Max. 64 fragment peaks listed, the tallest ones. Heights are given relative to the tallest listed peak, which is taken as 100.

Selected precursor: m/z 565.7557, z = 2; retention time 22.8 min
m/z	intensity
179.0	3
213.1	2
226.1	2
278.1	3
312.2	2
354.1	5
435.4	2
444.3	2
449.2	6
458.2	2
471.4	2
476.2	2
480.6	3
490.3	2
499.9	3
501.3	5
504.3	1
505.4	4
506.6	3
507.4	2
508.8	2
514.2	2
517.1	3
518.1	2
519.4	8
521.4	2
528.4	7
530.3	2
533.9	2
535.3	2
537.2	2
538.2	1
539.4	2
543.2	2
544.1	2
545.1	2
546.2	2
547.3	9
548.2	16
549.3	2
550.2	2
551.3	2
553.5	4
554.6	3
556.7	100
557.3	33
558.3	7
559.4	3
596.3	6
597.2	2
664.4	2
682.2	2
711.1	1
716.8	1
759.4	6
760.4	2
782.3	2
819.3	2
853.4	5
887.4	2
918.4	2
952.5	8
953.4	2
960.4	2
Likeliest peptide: ENQYFHVHG (prob. 0.99)
Mods: none; Calculated mass: 1129.4941 Da; Mass error: +2.4 ppm; Bond coverage: 6 of 8; Observed mass: 1129.497 Da
Interpreted peaks: y2 213.1; y4 449.2; y5 596.3; y6 759.4; y7 887.4; y8++ 501.3; b3-H2O 354.1; b4-H2O 517.1; b8-H2O++ 519.4; parent-H2O++ 556.7; y5 isotope 597.2; y6 isotope 760.4

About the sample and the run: Conditions of this sample: run type: standard; material: synthetic tryptic peptide pool. MS2 spectra: CID, acquired on Orbitrap Fusion ETD. MS2 resolution: low (0.5 m/z tolerance). Material: synthetic peptides.